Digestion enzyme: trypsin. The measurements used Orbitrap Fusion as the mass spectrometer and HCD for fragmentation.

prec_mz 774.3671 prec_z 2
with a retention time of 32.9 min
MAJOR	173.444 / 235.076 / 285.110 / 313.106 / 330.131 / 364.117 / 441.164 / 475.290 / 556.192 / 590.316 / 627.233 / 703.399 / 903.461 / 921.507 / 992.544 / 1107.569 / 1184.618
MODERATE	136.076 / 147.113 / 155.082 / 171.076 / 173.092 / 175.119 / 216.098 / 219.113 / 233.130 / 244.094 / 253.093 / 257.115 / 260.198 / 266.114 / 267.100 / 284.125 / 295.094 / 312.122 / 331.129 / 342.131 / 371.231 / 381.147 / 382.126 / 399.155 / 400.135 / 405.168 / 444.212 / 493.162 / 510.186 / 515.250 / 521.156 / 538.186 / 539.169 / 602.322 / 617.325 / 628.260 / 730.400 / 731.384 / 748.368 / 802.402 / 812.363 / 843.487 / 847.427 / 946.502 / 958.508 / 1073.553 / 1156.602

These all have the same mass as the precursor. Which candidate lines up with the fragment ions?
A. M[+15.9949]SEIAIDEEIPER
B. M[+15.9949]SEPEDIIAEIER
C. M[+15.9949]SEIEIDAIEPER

The answer is B.

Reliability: 0.99
Fragment annotation: y(1) (175.119), y(5) (617.325), y(6) (730.400), y(7) (843.487), y(8) (958.508), y(10) (1184.618), b(2) (235.076), b(3) (364.117), b(2)-CH4SO (171.076)
Likely interfering peptide: DHM[+15.9949]ILDALTDAYHNIHM[+15.9949]GITAENIAER, charge 4, m/z 774.87; its peaks: b(2) (253.093), y(5) (602.322), y(7) (802.402), b(7) (812.363), y(10) (1073.553)